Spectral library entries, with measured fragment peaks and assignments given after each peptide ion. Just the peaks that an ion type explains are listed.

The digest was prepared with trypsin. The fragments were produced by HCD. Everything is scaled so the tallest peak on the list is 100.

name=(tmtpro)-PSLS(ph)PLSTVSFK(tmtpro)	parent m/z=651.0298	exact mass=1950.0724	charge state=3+
m/z	Relative intensity %	Ion
305.2127	9.8	whole tag
451.3170	75.3	y1
477.7795	13.5	y6-H2O^2
489.2971	10.3	b2
598.3849	37.3	y2
671.4008	56.0	b4-H3PO4
685.4163	100.0	y3
784.4850	13.4	y4
972.5613	10.3	y6
979.5134	10.6	b6
Reliability: confident, 98%

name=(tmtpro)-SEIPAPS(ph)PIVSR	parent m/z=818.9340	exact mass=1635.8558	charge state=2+
m/z	Relative intensity %	Ion
175.1174	2.9	y1
262.1489	2.9	y2
305.2120	1.7	whole tag
361.2163	1.8	y3
392.2439	2.7	b1
493.2901	1.4	a2
521.2854	10.9	b2
571.3525	16.3	y5
606.3742	3.8	a3
634.3691	16.8	b3
731.4194	1.2	b4
737.4255	6.8	y7-H3PO4
769.9416	100.0	prec-H3PO4^2
774.4637	1.2	a5
802.4573	8.9	b5
835.4019	1.2	y7
905.5142	15.0	y9-H3PO4
968.5307	4.7	b7-H3PO4
1003.4907	2.0	y9
1018.5970	4.3	y10-H3PO4
1147.6375	2.0	y11-H3PO4
Reliability: confident, 99%

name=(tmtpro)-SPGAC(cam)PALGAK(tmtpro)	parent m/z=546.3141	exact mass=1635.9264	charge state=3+
m/z	Relative intensity %	Ion
282.1799	5.6	int PAL
305.2129	5.2	whole tag
329.1260	8.8	int AC(cam)P
392.2447	23.3	b1
430.7777	9.3	y6^2
451.3174	32.2	y1
522.3542	22.4	y2
579.3757	100.0	y3
589.3605	6.4	a4
617.3546	48.8	b4
692.4588	30.9	y4
749.3891	10.4	a5
763.4955	7.1	y5
777.3838	77.1	b5
860.5473	11.9	y6
945.4725	17.0	b7
Reliability: confident, 99%

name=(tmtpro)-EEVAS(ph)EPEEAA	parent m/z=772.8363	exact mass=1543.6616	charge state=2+
m/z	Relative intensity %	Ion
102.0544	3.3	E immonium
161.0911	2.9	y2
272.1225	2.8	y3-H2O
305.2126	3.3	whole tag
330.1274	2.8	int EEA
338.1325	4.8	int EPE-H2O
356.1429	39.6	int EPE
427.1801	13.7	int PEEA
434.2546	8.8	b1
498.2165	3.3	y5-H2O
516.2271	10.7	y5
563.2966	18.5	b2
634.3696	4.3	a3
662.3643	34.1	b3
733.4009	18.9	b4
802.4218	14.3	b5-H3PO4
931.4633	100.0	b6-H3PO4
1029.4399	2.9	b6
1157.5562	8.2	b8-H3PO4
Reliability: confident, 99%